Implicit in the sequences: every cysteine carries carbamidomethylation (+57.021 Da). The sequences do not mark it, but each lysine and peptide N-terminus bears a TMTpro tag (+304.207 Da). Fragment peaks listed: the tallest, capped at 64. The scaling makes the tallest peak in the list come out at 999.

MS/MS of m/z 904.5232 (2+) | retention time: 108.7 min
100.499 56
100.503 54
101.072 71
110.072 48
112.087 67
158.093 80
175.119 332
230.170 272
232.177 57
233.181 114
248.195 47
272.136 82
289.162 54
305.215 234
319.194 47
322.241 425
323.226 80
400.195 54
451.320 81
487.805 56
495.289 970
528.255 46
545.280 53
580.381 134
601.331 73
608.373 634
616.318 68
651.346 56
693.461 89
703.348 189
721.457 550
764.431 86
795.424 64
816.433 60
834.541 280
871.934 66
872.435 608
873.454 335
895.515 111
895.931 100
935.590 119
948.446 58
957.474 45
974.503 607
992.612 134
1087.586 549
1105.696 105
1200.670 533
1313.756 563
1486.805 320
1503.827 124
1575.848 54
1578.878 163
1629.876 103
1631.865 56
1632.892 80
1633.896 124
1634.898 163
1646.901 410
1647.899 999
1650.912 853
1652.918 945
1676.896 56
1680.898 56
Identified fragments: 175.119 y1 +R, 289.162 y2 +N, 545.280 y4 +QQ, 616.318 y5 +A, 703.348 y6 +S, 816.433 y7 +I, 873.454 y8 +G, 974.503 y9 +T, 1087.586 y10 +L, 1200.670 y11 +L, 1313.756 y12 +L, 495.289 b1 +W(kyn), 608.373 b2 +L, 721.457 b3 +L, 834.541 b4 +L, 935.590 b5 +T, 992.612 b6 +G, 1105.696 b7 +I, 158.093 y1-NH3, 272.136 y2-NH3, 400.195 y3-NH3, 528.255 y4-NH3, 957.474 y9-NH3, 580.381 a2, 693.461 a3, 895.515 precursor-H2O++, 101.072 imm. Q, 112.087 imm. R-NH3, 305.215 intact tag
Leading candidate: W(kyn)LLLTGISAQQNR
How sure: 90%
Modifications: oxidation to kynurenine on W1
Elemental formula: C74[13C]7H135N21[15N]2O23
Theoretical neutral mass: 1807.0277 Da
Matched intensity: 51%
Bond coverage: 11 of 12
Protein match: Clathrin heavy chain 1 (CLTC, Q00610)
Observed mass: 1807.032 Da

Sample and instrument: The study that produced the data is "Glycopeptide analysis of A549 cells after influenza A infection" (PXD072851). Host proteins cross-linked to influenza A haemagglutinin were knocked down by siRNA in A549 cells, and the effect on the host proteome and on haemagglutinin glycosylation after infection was measured. Full proteome and glycopeptide-enriched samples were TMT-labelled, pooled and pre-fractionated before LC-MS/MS; these runs are full-proteome fractions of one TMT set. Experimental condition: organism: Homo sapiens; influenza A virus; strain: A549; material: cells; fraction: F14. Proteolysis: trypsin. Which fragmentation method? HCD.